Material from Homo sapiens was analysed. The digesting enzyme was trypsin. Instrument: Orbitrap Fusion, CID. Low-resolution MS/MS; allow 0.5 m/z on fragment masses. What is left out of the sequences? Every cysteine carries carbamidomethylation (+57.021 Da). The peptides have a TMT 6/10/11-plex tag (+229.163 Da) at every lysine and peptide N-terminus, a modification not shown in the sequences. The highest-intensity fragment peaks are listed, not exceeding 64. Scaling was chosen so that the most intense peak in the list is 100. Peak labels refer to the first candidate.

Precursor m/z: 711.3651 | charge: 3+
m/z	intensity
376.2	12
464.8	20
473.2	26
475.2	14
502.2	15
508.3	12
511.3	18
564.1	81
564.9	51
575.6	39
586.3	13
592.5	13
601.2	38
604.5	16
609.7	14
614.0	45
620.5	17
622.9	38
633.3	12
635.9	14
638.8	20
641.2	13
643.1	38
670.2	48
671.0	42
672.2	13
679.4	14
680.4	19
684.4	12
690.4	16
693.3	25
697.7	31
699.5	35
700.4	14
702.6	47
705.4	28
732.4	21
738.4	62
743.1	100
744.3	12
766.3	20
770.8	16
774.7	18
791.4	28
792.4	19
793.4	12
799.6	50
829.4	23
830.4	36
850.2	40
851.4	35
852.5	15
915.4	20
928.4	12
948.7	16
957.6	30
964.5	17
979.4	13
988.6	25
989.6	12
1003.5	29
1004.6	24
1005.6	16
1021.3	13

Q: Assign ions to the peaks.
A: y4 at 473.2; y5 at 601.2; y6 at 738.4; y8 at 964.5; y14++ at 829.4; b3 at 475.2; b5 at 732.4; b8 at 1021.3; b8++ at 511.3; b10++ at 641.2; b11++ at 697.7; b12++ at 766.3; b13++ at 830.4; b15++ at 915.4; b16++ at 979.4; precursor-H2O+++ at 705.4

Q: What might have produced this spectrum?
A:
1. GGMPCMGTFLLHQGIQR [confident]

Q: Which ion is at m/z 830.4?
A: For m/z 830.4, the assignment is b13++: the first 13 residues (GGMPCMGTFLLHQ), charge 2+.

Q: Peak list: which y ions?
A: y4, y5, y6, y8 and y14.

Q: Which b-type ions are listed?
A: b3, b5, b8, b10, b11, b12, b13, b15 and b16.